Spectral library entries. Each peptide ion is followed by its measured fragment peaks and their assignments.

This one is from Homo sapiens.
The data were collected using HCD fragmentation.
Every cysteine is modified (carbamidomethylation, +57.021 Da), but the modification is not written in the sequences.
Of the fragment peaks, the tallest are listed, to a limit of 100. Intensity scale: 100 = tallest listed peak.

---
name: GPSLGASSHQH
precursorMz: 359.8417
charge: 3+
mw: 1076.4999
mz: [110.0720, 126.0917, 127.0873, 128.1077, 129.0665, 129.1029, 143.1184, 147.0771, 147.1135, 155.0453, 155.0822, 155.0943, 155.1185, 156.0770, 157.0979, 158.0929, 168.1028, 171.1139, 173.0564, 173.1293, 175.1198, 183.1002, 183.1138, 185.0425, 185.0934, 185.1292, 185.1653, 189.0878, 197.0791, 197.0940, 199.0587, 201.1241, 211.1024, 213.1605, 216.0999, 221.1039, 224.1036, 240.1355, 242.1147, 242.1519, 244.1677, 248.1150, 249.0994, 254.6181, 258.1450, 266.1257, 267.1075, 270.1463, 272.1345, 280.1243, 280.1674, 284.1357, 288.0082, 289.0054, 289.1288, 298.1341, 301.1526, 309.1938, 312.1312, 325.1560, 327.2031, 329.1571, 329.1916, 333.6535, 340.8346, 341.0169, 342.1482, 343.0009, 343.1730, 344.1525, 344.6485, 344.9774, 353.1573, 354.1653, 362.1633, 409.6978, 412.1950, 418.7060, 421.1950, 422.1866, 440.1893, 453.2154, 457.2157, 462.2231, 467.2222, 508.2277, 547.2857, 550.2396, 559.2464, 568.2491, 577.2446, 578.2375, 586.2640, 595.2610, 604.3003, 666.2967, 705.3087, 706.2939, 723.3193, 768.3668]
intensity: [16, 5, 68, 2, 10, 8, 2, 7, 6, 2, 40, 2, 8, 18, 2, 2, 10, 10, 2, 100, 20, 12, 3, 5, 5, 18, 5, 6, 5, 2, 6, 23, 5, 2, 2, 2, 9, 6, 14, 2, 2, 6, 8, 5, 14, 18, 11, 2, 2, 2, 2, 9, 2, 5, 2, 16, 14, 2, 2, 2, 5, 2, 2, 12, 17, 8, 2, 3, 6, 2, 5, 6, 17, 2, 48, 2, 5, 15, 14, 6, 19, 4, 6, 10, 2, 15, 5, 2, 2, 21, 4, 3, 2, 39, 9, 13, 10, 7, 76, 2]
annotation: ["H immonium", null, "a2", null, "internal-GA", null, "internal-LG-CO", null, null, null, "b2", null, null, "y1", "internal-PS-CO", null, null, "internal-LG", null, "internal-SL-CO", null, null, "internal-SL-H2O", null, "internal-PS", null, null, null, null, null, null, "internal-SL", "y3(2+)", null, "internal-GAS", null, "b3-H2O", "internal-SLG-H2O", "b3", "internal-LGA", null, null, null, "y4(2+)", "internal-SLG", "y2-H2O", "y2-NH3", null, null, null, null, "y2", null, null, "y5-H2O(2+)", "y5(2+)", null, null, "internal-SSH", null, null, null, null, "y6(2+)", "y10(3+)", null, null, null, null, null, null, null, "y7-H2O(2+)", "prec-NH3(3+)", "y7(2+)", "y8-H2O(2+)", null, "y8(2+)", "y3", null, "internal-SSHQ", "b10-NH3(2+)", null, "y9(2+)", null, "y4", null, null, null, null, "y5-H2O", "y5-NH3", null, "y5", null, "y6", "y7-H2O", "y7-NH3", "y7", null]
Confidence: 99%

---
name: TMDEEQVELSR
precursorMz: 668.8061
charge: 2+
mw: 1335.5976
mz: [120.0808, 127.0867, 129.1023, 130.0863, 133.0425, 136.0759, 147.1131, 157.0974, 158.0922, 159.1127, 173.1281, 175.1192, 183.1125, 185.0921, 187.1445, 189.0690, 195.0761, 199.0711, 201.1234, 205.1007, 207.1127, 212.1029, 213.0870, 215.1392, 217.0820, 226.1187, 226.1547, 229.1179, 233.0954, 240.0978, 240.1342, 241.0818, 242.1497, 244.1289, 244.1660, 245.0771, 245.1242, 246.1559, 247.0746, 254.1500, 255.1449, 258.1079, 258.1441, 259.0924, 260.1065, 262.1395, 262.1514, 272.1716, 276.1555, 297.1192, 301.1871, 310.1761, 328.1139, 330.1109, 334.1392, 339.1669, 348.1222, 349.1709, 374.1202, 375.2349, 379.1788, 391.1621, 409.2076, 446.2038, 467.1951, 480.2450, 487.7190, 502.1794, 504.2784, 522.2028, 537.2676, 556.2366, 569.2744, 589.5439, 601.2463, 603.3455, 604.2750, 605.3414, 640.3068, 678.3417, 713.3984, 714.3788, 730.2909, 731.4064, 764.3734, 765.3694, 778.3516, 807.3892, 842.4390, 860.4466, 879.4179, 971.4791, 989.4899, 1007.4759, 1086.5054, 1087.4962, 1104.5166, 1149.4860, 1235.5616, 1328.6638]
intensity: [10, 6, 29, 12, 4, 22, 26, 72, 6, 6, 3, 35, 5, 4, 15, 9, 5, 3, 5, 73, 6, 5, 7, 18, 8, 8, 5, 5, 16, 6, 4, 6, 5, 6, 15, 14, 7, 6, 6, 4, 5, 4, 6, 5, 31, 27, 13, 6, 5, 4, 8, 5, 5, 5, 5, 3, 16, 4, 10, 17, 8, 7, 24, 4, 3, 7, 3, 7, 26, 7, 10, 9, 4, 3, 3, 27, 5, 6, 5, 5, 5, 8, 4, 38, 3, 5, 5, 6, 7, 33, 7, 7, 33, 10, 3, 5, 100, 4, 7, 3]
annotation: [null, null, null, null, null, null, null, null, "y1-NH3", null, "internal-LS-CO", "y1", "internal-LS-H2O", null, null, null, null, null, "internal-LS", "a2", null, null, null, null, "internal-DE-CO", null, null, "internal-VE", "b2", "internal-EQ-H2O", null, "internal-EE-H2O", null, null, null, "internal-DE", "y2-NH3", null, "internal-MD", null, null, "internal-EQ", null, "internal-EE", null, null, "y2", null, null, null, null, null, null, "b3-H2O", null, null, "b3", null, "internal-DEE", "y3", null, null, null, null, null, null, null, "internal-DEEQ", "y4", null, null, null, null, null, null, "y5", null, null, null, null, "y6-H2O", "y6-NH3", null, "y6", null, null, null, null, "y7-H2O", "y7", null, "y8-H2O", "y8", null, "y9-H2O", "y9-NH3", "y9", null, "y10", null]
Confidence: 99%

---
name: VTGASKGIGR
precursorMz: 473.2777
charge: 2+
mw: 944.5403
mz: [110.0718, 120.0812, 126.0914, 128.1070, 129.1022, 130.0864, 136.0755, 138.0910, 143.1180, 147.1127, 158.0925, 159.0764, 172.0714, 173.1284, 175.1188, 183.1128, 183.1490, 185.1284, 185.1648, 187.1442, 189.1232, 197.1653, 198.1236, 199.1801, 200.1769, 201.1233, 210.1588, 211.1433, 212.1393, 213.1594, 215.1411, 216.0992, 216.1342, 226.1192, 227.1741, 228.1709, 229.1174, 230.1127, 232.1402, 240.1342, 254.1125, 258.1448, 262.1400, 271.1400, 276.1551, 301.1866, 309.1903, 317.1461, 323.2438, 329.1824, 341.2536, 344.7082, 347.1944, 373.2187, 386.2044, 398.2010, 402.1968, 402.2453, 404.2159, 414.7367, 416.2149, 423.7435, 429.2322, 429.2848, 434.2345, 440.3186, 442.2639, 445.3130, 464.2717, 480.2599, 487.2520, 505.2606, 523.3610, 526.2924, 530.3415, 541.3670, 547.3176, 553.7892, 567.2897, 586.3184, 603.3145, 617.3706, 641.4325, 645.8561, 651.4158, 658.3528, 668.3323, 669.4284, 676.3637, 688.4067, 719.3605, 728.4097, 745.4298, 755.4821, 756.4704, 773.4837, 812.2816, 842.4413, 846.4722, 877.4581]
intensity: [11, 3, 80, 22, 75, 9, 31, 5, 11, 14, 4, 14, 9, 31, 24, 11, 19, 4, 42, 3, 68, 11, 5, 11, 4, 26, 3, 3, 5, 9, 3, 3, 14, 5, 3, 4, 3, 14, 4, 27, 4, 33, 3, 10, 100, 5, 10, 5, 15, 15, 13, 5, 5, 36, 10, 8, 4, 52, 3, 10, 3, 67, 4, 3, 14, 16, 5, 4, 5, 3, 11, 11, 3, 3, 15, 4, 12, 4, 11, 5, 3, 40, 4, 3, 4, 10, 3, 14, 37, 11, 5, 3, 74, 4, 4, 3, 3, 4, 19, 4]
annotation: [null, null, null, null, null, null, null, null, null, null, "y1-NH3", null, null, "a2", "y1", "b2-H2O", null, null, null, null, null, null, null, null, null, "b2", null, null, null, null, null, "internal-GAS", null, null, null, null, null, "internal-TGA", "y2", "b3-H2O", null, "b3", null, null, null, "a4", "y6(2+)", "internal-TGAS", null, "b4", null, "y7(2+)", null, "y8(2+)", null, "b5-H2O", null, "y4", null, "y9-H2O(2+)", "b5", "y9(2+)", null, null, null, null, null, null, "prec-H2O(2+)", null, null, null, null, "b6-H2O", "y5", null, null, null, null, null, null, "y6", null, null, null, null, null, null, null, "y7", null, "y8-NH3", "y8", null, null, null, null, null, "y9", null]
Confidence: 99%

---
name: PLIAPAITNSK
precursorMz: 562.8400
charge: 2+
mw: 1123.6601
mz: [110.0722, 120.0814, 125.5571, 129.1035, 129.1107, 130.0873, 132.5035, 136.0763, 151.8180, 169.0981, 169.1344, 171.1141, 175.1201, 183.1505, 185.0953, 185.1654, 195.7728, 199.1817, 201.1246, 211.1458, 213.9947, 217.1371, 219.8012, 225.2977, 228.1355, 230.3603, 245.1301, 282.1823, 284.0129, 288.2053, 310.2145, 315.2028, 324.2297, 348.1908, 367.2717, 376.7819, 395.2678, 449.2383, 487.2584, 545.3060, 730.4168, 801.4513, 871.3079, 878.4122, 914.5269, 1040.7557]
intensity: [4, 22, 2, 25, 2, 4, 2, 7, 3, 15, 8, 3, 8, 100, 3, 5, 3, 3, 4, 98, 3, 6, 3, 3, 6, 3, 6, 16, 6, 4, 5, 4, 35, 7, 5, 4, 7, 22, 4, 6, 73, 23, 5, 6, 23, 5]
annotation: [null, null, null, "y1-H2O", null, "y1-NH3", null, null, null, "internal-AP", null, null, null, "a2", null, null, null, null, null, "b2", null, null, null, null, null, null, null, "internal-IAP", null, null, null, null, "b3", "y3", "a4", null, "b4", "y4", null, null, "y7", "y8", null, null, "y9", null]
Confidence: 99%

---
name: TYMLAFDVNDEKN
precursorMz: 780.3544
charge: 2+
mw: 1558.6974
mz: [120.0811, 129.1026, 136.0757, 193.0979, 199.4194, 217.1372, 237.1020, 237.1235, 240.1308, 245.1305, 265.1181, 295.1094, 316.1696, 351.1397, 359.1197, 396.1582, 463.1602, 481.5728, 505.2287, 535.5029, 619.2731, 718.3338, 833.3618, 863.3244, 980.4268, 1051.4686, 1164.5524, 1295.6066, 1465.2727, 1532.7150, 1604.2882]
intensity: [4, 8, 18, 5, 3, 16, 7, 100, 3, 4, 91, 6, 7, 5, 7, 27, 4, 5, 7, 5, 15, 10, 16, 5, 33, 48, 17, 15, 6, 6, 6]
annotation: ["F immonium", null, "Y immonium", null, null, "internal-ML-CO", null, "a2", null, "internal-ML", "b2", "internal-YM", "internal-MLA", null, "internal-NDE", "b3", null, null, "y4", null, "y5", "y6", "y7", null, "y8", "y9", "y10", "y11", null, null, null]
Confidence: 99%